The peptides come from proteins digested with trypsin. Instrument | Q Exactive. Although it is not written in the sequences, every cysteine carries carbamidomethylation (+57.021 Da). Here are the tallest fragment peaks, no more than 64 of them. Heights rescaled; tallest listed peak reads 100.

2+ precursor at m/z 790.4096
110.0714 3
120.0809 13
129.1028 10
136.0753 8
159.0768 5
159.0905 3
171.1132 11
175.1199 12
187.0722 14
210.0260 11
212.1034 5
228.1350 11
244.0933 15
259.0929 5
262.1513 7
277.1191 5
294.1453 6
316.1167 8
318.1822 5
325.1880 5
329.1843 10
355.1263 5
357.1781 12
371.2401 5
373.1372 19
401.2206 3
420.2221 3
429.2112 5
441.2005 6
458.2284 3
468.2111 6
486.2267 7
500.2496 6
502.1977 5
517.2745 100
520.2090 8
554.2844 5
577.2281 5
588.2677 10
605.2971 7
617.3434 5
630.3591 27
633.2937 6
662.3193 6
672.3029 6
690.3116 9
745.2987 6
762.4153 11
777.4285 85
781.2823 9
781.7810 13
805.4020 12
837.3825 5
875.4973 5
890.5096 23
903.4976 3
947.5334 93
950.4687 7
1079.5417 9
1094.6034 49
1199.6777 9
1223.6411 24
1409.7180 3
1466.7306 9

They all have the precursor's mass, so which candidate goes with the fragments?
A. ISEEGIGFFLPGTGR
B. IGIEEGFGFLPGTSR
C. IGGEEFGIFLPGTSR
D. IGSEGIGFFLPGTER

IGGEEFGIFLPGTSR, listed as C. Matched b and y ions per candidate: 2 for A, 10 for B, 18 for C and 4 for D.

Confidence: 99%
Labelled peaks:
imm(F): 120.0809
int(GT): 159.0768
b(2): 171.1132
y(1): 175.1199
int(GE): 187.0722
b(3): 228.1350
int(GGE): 244.0933
int(EE): 259.0929
y(2): 262.1513
int(EF): 277.1191
int(GEE): 316.1167
int(FGI): 318.1822
a(4): 329.1843
b(4): 357.1781
int(GGEE): 373.1372
y(4): 420.2221
b(5)-H2O: 468.2111
y(5)-NH3: 500.2496
y(5): 517.2745
a(6): 605.2971
y(6): 630.3591
b(6): 633.2937
a(7): 662.3193
b(7)-H2O: 672.3029
b(7): 690.3116
y(7): 777.4285
y(8): 890.5096
y(9): 947.5334
b(9): 950.4687
y(10): 1094.6034
y(11): 1223.6411
y(13): 1409.7180
y(14): 1466.7306